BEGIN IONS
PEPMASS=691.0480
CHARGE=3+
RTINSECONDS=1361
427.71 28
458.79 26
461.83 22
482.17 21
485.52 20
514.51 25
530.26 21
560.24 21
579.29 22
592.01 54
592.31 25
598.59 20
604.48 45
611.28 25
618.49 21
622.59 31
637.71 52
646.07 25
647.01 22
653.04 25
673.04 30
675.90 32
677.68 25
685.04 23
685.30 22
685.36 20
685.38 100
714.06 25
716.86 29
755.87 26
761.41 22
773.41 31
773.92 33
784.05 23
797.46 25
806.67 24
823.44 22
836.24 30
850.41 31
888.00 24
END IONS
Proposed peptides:
#1 (+42.01)-AGKKVLIVYAHQEPKSFN [tentative]
Precursor neutral mass: 2070.122 Da
Peak annotations:
592.31 → y5
716.86 → y12++
773.41 → y13++
675.90 → b12++
888.00 → b16-NH3++
685.04 → precursor-H2O+++
685.38 → precursor-NH3+++

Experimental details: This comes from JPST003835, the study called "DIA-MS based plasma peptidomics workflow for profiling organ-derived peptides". The sample originates from Mus musculus. Experimental condition: material: liver; extract: endogenous peptide extract. The peptides went into the measurement without being digested by a protease. Tandem mass spectra were obtained on timsTOF HT.